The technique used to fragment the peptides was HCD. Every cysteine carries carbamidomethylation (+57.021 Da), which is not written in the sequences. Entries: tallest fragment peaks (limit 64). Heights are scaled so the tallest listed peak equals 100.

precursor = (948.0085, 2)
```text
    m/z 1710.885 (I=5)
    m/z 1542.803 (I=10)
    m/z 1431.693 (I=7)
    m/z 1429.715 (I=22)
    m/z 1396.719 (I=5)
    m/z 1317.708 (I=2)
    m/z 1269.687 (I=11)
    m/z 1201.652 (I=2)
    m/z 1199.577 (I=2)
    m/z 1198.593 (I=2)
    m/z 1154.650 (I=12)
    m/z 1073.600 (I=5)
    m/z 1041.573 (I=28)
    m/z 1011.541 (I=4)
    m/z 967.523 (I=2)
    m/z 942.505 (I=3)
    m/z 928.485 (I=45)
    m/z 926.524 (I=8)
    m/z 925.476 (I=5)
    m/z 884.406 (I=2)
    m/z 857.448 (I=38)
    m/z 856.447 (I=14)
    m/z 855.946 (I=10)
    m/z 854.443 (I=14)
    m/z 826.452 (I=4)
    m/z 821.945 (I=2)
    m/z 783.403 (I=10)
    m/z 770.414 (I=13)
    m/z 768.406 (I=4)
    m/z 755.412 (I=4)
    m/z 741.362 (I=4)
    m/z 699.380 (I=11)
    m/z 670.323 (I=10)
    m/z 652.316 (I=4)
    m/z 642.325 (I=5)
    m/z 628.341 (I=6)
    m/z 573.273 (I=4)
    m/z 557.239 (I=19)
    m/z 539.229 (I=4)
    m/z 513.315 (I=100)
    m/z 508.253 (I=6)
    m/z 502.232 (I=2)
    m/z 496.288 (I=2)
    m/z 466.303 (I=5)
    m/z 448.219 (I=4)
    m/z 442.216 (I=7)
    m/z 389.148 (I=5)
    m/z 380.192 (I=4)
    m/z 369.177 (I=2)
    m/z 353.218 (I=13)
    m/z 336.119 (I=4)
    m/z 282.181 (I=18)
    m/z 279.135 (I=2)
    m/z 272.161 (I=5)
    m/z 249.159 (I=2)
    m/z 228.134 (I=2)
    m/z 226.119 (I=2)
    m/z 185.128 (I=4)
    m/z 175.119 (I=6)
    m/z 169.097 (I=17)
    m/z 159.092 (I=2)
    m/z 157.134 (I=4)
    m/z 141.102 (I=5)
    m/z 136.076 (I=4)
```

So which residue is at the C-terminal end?
R = arginine.

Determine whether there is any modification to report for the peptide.
The answer is no.

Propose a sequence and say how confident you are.
ALPALCDLLASAADPQIR
Match confidence: very high, 99%
Lower-ranked matches: nothing close

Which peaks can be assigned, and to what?
y1: 175.119
y4: 513.315
y5: 628.341
y6: 699.380
y7: 770.414
y8: 857.448
y9: 928.485
y10: 1041.573
y11: 1154.650
y12: 1269.687
y13: 1429.715
y14: 1542.803
y16: 1710.885
y16 2+: 855.946
b2: 185.128
b3: 282.181
b4: 353.218
b5: 466.303
b7: 741.362
b8: 854.443
b9: 967.523
y4-NH3: 496.288
a2: 157.134
a8: 826.452
internal-PA-CO: 141.102
internal-PA: 169.097
internal-PQ: 226.119
internal-LAS: 272.161
internal-LCD: 389.148
internal-LCDL: 502.232
internal-PALCD: 557.239
internal-PALCDL: 670.323
y16 2+ 13C: 856.447

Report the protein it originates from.
Importin-4 (IPO4, Q8TEX9), residues 37 to 54.